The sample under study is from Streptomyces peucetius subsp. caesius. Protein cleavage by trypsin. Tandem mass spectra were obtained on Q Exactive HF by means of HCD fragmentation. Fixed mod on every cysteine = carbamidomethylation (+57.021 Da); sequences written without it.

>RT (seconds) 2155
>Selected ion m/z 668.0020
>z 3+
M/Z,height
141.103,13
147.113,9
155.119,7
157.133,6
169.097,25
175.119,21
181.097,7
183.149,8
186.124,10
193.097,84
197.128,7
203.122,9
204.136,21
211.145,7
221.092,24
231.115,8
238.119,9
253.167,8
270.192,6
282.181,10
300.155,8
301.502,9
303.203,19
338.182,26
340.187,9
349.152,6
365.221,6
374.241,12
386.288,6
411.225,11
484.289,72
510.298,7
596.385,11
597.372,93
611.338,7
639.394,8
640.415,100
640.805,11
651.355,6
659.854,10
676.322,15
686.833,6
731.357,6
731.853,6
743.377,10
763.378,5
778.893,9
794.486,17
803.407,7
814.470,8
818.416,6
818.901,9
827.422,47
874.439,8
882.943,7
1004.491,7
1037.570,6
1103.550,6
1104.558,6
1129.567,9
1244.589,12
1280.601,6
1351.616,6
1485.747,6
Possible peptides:
* GYQPALQDEADRFHAVGK [near certain]
Monoisotopic mass: 2000.9704 Da | Mass error: +6.9 ppm | Explained intensity: 34% | Cleavages seen: 12 of 17 | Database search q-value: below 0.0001 | Neutral mass: 2000.984 Da | Residues the ladder does not order: G1-Y2, E9-D11, R12-H14
Assignments: 147.113 y1; 186.124 y2-H2O; 193.097 a2; 204.136 y2; 221.092 b2; 282.181 int PAL; 303.203 y3; 349.152 b3; 374.241 y4; 686.833 y12++; 743.377 y13++; 778.893 y14++; 814.470 y7; 818.416 y15-H2O++; 818.901 y15-NH3++; 827.422 y15++; 882.943 y16-NH3++; 1129.567 y10; 1244.589 y11; 1485.747 y13